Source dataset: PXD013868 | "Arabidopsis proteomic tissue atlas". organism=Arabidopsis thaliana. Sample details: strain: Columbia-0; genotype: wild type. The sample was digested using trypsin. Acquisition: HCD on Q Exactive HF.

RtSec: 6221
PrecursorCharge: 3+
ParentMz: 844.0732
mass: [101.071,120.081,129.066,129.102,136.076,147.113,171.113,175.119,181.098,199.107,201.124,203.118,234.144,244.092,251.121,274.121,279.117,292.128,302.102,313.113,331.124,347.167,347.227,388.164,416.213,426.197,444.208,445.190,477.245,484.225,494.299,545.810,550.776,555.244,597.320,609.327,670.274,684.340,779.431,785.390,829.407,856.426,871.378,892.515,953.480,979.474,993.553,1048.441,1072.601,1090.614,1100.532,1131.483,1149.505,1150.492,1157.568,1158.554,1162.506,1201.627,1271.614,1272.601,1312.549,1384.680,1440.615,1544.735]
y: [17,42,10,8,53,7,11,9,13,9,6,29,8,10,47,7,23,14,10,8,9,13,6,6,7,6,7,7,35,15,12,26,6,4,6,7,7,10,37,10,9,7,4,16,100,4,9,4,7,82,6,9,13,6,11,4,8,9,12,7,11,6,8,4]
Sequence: FMYDKFDTTYQPTIGIDFLSK
Reliability: high, 90%
Modified residues: none
Molecular formula: C119H172N24O35S
Monoisotopic mass: 2529.2138 Da
Bond coverage: 13 of 20
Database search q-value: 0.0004
Measured neutral mass: 2529.198 Da
Order not fixed by the main ion series: F1-M2, Y3-T8, G15-I16
Matched peaks:
y1 147.113
y2 234.144
y3 347.227
y4 494.299
y5 609.327
y7 779.431
y8 892.515
y9 993.553
y10 1090.614
y10++ 545.810
b2 279.117
b8 1048.441
b9 1149.505
b10 1312.549
b11 1440.615
y1-H2O 129.102
y10-H2O 1072.601
y11-NH3 1201.627
b9-H2O 1131.483
a2 251.121
int IG 171.113
int PT-H2O 181.098
int PT 199.107
int LS 201.124
int YQ 292.128
int PTIGID 597.320
Q immonium 101.071
F immonium 120.081
Y immonium 136.076